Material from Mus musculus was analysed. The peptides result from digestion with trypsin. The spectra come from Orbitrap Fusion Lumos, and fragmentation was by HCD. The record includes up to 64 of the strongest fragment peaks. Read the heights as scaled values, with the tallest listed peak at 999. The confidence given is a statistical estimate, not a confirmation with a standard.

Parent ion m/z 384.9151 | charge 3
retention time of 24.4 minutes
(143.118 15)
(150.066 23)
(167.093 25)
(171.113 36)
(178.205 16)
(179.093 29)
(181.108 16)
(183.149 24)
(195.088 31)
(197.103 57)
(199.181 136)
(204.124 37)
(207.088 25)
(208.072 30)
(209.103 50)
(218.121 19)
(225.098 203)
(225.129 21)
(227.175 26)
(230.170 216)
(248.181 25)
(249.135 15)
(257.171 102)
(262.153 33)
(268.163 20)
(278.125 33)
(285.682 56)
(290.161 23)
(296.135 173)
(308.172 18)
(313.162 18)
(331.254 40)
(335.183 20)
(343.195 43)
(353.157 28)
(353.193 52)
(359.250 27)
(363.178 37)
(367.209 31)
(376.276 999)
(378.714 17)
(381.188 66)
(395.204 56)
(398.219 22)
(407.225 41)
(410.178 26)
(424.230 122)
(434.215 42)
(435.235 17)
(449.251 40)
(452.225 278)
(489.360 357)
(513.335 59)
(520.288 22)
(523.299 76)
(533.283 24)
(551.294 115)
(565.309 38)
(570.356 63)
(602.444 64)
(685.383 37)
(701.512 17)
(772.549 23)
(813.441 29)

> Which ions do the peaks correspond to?
- int(AV-28), 143.118
- int(AV), 171.113
- int(HA-28), 181.108
- int(SH-28), 197.103
- int(LL-28), 199.181
- int(SH-18), 207.088
- int(HA), 209.103
- int(SH), 225.098
- int(LL), 227.175
- tag ion, 230.170
- int(SHA-18), 278.125
- int(SHA), 296.135
- int(HAV), 308.172
- a4, 353.193
- y1-17, 359.250
- b4-18, 363.178
- y1, 376.276
- b4, 381.188
- int(VSHA), 395.204
- a5, 424.230
- b5-18, 434.215
- b5, 452.225
- y2, 489.360
- a6, 523.299
- b6-18, 533.283
- b6, 551.294
- y3, 602.444
- y4, 701.512
- y5, 772.549

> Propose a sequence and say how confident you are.
* GVSHAVLLK(+229.16)	near certain

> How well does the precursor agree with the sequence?
Against the calculated m/z of 384.9149, the error is +0.5 ppm.

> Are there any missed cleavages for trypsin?
Missed cleavages: none.

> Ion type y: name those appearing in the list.
y1, y2, y3, y4 and y5.